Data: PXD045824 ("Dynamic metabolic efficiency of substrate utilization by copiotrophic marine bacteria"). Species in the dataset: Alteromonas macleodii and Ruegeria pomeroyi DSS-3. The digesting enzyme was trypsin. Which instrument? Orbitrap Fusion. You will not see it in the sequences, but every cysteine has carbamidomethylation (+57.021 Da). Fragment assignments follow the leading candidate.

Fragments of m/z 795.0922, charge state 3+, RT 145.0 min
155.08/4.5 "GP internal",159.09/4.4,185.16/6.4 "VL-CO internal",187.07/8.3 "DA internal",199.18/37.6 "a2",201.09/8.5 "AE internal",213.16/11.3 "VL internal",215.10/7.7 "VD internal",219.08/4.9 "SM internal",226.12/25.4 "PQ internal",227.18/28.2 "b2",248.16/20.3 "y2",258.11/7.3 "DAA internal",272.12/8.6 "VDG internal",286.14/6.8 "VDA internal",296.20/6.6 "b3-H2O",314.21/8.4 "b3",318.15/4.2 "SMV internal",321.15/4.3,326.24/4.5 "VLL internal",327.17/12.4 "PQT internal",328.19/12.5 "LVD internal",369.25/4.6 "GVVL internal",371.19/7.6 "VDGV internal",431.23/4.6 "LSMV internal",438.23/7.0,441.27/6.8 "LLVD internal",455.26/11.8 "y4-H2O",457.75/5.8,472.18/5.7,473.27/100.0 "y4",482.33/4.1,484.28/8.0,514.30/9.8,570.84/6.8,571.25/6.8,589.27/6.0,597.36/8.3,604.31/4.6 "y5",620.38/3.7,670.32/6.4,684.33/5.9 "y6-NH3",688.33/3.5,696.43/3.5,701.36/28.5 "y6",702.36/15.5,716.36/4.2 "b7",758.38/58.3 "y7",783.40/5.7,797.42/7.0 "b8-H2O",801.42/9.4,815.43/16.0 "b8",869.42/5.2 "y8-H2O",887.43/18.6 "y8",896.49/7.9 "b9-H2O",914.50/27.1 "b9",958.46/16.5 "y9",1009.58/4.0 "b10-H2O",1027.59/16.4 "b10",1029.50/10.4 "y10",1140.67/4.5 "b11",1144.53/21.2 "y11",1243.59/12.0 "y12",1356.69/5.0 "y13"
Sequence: ILSMVDGVVLLVDAAEGPMPQTK
Confidence in the match: 99%
Modifications: none
Molecular formula: C105H179N25O33S2
Matched intensity: 84%
Backbone bonds with an ion: 16 of 22
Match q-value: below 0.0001
Protein's organism: Ruegeria pomeroyi
Precursor neutral mass: 2382.255 Da
Order not shown by the fragments: M4-G7, P20-Q21, T22-K23